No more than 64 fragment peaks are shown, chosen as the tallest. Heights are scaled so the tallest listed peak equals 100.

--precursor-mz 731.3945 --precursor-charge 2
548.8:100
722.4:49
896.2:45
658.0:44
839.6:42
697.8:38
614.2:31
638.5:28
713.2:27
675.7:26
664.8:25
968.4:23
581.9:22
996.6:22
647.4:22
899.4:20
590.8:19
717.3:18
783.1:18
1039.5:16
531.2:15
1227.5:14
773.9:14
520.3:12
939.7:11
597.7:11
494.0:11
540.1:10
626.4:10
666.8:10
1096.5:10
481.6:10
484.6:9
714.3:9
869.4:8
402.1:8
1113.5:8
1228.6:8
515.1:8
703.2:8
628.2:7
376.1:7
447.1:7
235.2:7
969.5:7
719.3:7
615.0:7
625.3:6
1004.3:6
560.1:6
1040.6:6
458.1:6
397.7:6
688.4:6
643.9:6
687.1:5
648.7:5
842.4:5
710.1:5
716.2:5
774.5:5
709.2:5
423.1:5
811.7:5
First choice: (+229.16)-IIGLDQVAGMSE - fairly confident, 85%
Calculated mass: 1460.7748 Da; Precursor mass error: -0.2 ppm; Intensity explained: 21%; Bonds covered: 6 of 11; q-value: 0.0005; Protein match: Myosin-9 (MYH9, P35579); Position in protein: 618-629; Measured neutral mass: 1460.774 Da; Cleavage: one end was not made by the enzyme
Peak annotations:
| m/z | ion |
|---|---|
| 235.2 | y2+ |
| 423.1 | y4+ |
| 494.0 | y5+ |
| 626.4 | b4+ |
| 703.2 | y7-H2O+ |
| 713.2 | a5+ |
| 722.4 | precursor-H2O++ |
| 869.4 | b6+ |
| 968.4 | b7+ |
| 969.5 | b7+ isotope |
| 1039.5 | b8+ |
| 1040.6 | b8+ isotope |
| 1096.5 | b9+ |
| 1227.5 | b10+ |
| 1228.6 | b10+ isotope |

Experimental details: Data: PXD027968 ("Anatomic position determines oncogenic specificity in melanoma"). The sample was prepared from Homo sapiens. Recorded for this sample: strain: WM3918; material: melanoma cells; genotype: CRKL overexpression; extract: anti-V5 immunoprecipitation; multiplexed groups: V5-tagged CRKL bait (6 replicates) and untagged CRKL control (5 replicates). Digestion was done with trypsin. Spectra from Orbitrap Fusion Lumos, fragmentation method CID. Fragments were measured at unit resolution, so match them within 0.5 m/z.